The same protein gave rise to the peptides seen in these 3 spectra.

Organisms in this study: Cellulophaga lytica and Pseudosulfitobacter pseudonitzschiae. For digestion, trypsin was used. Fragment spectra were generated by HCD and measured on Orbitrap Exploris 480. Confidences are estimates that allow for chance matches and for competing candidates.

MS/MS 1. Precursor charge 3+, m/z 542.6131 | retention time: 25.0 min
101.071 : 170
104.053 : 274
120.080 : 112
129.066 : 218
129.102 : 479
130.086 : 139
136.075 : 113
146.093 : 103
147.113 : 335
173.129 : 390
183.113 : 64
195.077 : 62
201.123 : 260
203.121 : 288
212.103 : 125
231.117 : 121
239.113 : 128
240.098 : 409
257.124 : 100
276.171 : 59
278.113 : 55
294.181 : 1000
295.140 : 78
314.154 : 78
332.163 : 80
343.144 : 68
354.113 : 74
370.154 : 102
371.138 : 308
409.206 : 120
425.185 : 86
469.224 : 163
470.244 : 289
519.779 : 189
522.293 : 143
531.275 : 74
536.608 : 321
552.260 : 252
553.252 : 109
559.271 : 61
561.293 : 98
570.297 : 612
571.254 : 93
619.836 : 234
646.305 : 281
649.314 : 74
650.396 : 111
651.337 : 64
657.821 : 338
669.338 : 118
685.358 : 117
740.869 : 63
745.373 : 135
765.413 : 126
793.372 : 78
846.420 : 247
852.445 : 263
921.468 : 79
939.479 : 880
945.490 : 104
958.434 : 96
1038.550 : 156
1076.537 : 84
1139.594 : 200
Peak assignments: y1 at 147.113; y2 at 294.181; y3 at 409.206; y4 at 522.293; y5 at 650.396; y6 at 765.413; y7 at 852.445; y8 at 939.479; y8++ at 470.244; y9 at 1038.550; y9++ at 519.779; y10 at 1139.594; y10++ at 570.297; y11++ at 619.836; y12++ at 685.358; b2 at 257.124; y1-H2O at 129.102; y1-NH3 at 130.086; y2-H2O at 276.171; y8-H2O at 921.468; y10-H2O++ at 561.293; y13-NH3++ at 740.869; b2-H2O at 239.113; b2-NH3 at 240.098; b3-H2O at 370.154; b3-NH3 at 371.138; b4-H2O at 469.224; b5-NH3 at 571.254; b6-H2O at 669.338; b9-H2O at 958.434; b12-H2O++ at 657.821; a1 at 101.071; parent-H2O+++ at 536.608; int VT-CO at 173.129; int VT-H2O at 183.113; int VT at 201.123; int MV-CO at 203.121; int MV at 231.117; int MVT-H2O at 314.154; int MVT at 332.163; imm M at 104.053; imm F at 120.080
Proposed peptide: QQMVTVSSDKIDFK (99%)

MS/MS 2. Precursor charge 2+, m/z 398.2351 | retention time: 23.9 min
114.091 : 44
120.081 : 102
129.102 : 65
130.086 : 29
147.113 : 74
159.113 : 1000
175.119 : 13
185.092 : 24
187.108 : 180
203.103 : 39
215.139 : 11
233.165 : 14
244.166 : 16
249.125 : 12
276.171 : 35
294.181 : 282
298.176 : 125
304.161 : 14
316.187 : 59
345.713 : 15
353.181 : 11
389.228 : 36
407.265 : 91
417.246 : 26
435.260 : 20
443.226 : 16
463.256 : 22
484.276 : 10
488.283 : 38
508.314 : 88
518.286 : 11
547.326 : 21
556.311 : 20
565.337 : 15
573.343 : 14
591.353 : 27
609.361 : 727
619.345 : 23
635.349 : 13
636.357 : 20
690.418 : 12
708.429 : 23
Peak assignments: y1 at 147.113; y2 at 294.181; y3 at 407.265; y4 at 508.314; y5 at 609.361; y6 at 708.429; b2 at 187.108; y1-H2O at 129.102; y1-NH3 at 130.086; y2-H2O at 276.171; y5-H2O at 591.353; y6-H2O at 690.418; y6-H2O++ at 345.713; b5-H2O at 484.276; a2 at 159.113; parent-H2O++ at 389.228; int TT-H2O at 185.092; int TT at 203.103; int TI at 215.139; int TTI-H2O at 298.176; int TTI at 316.187; int TTIF at 463.256; imm F at 120.081
Proposed peptide: SVTTIFK (99%)
Another precursor seems to contribute: NKEAIFAIER (3+, m/z 397.56): y1 at 175.119; y2 at 304.161; y3 at 417.246; b4 at 443.226; y4 at 488.283; b5 at 556.311; y5 at 635.349

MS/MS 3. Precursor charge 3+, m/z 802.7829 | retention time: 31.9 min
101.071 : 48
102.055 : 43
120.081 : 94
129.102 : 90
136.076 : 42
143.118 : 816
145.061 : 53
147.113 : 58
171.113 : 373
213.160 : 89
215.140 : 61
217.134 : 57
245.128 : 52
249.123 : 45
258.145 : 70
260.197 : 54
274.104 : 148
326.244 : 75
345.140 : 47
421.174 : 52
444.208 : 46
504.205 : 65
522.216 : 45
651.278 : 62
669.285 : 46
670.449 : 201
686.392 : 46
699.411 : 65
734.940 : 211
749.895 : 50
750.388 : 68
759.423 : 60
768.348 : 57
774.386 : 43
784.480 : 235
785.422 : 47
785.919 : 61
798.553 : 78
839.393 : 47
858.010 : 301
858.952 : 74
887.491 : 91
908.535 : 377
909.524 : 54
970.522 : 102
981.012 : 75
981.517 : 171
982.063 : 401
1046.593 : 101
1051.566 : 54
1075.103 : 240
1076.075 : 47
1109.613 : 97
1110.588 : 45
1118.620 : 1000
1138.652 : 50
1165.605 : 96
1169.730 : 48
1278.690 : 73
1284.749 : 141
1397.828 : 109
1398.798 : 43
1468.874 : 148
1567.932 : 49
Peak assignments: y1 at 147.113; y2 at 260.197; y6 at 670.449; y7 at 798.553; y10 at 1169.730; y11 at 1284.749; y12 at 1397.828; y12++ at 699.411; y13 at 1468.874; y13++ at 734.940; y14 at 1567.932; y14++ at 784.480; y15++ at 858.010; y16++ at 908.535; y17++ at 982.063; y18++ at 1046.593; y19++ at 1075.103; y20++ at 1118.620; b2 at 171.113; b3 at 258.145; b5 at 444.208; b8 at 839.393; y1-H2O at 129.102; y20-H2O++ at 1109.613; a2 at 143.118; int SG at 145.061; int TI at 215.140; int FT at 249.123; int SGE at 274.104; int SGEF at 421.174; imm E at 102.055; imm F at 120.081
Proposed peptide: AVSGEFTFVAIDENKKPVTILK (99%)

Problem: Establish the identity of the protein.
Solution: Thioesterase superfamily protein (Celly_2280, F0RGA9, Cellulophaga lytica).

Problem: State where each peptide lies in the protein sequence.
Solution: SVTTIFK (10-16), QQMVTVSSDKIDFK (52-65), AVSGEFTFVAIDENKKPVTILK (107-128).

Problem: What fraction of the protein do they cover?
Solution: The peptides cover 43 of the 128 residues, i.e. 34%.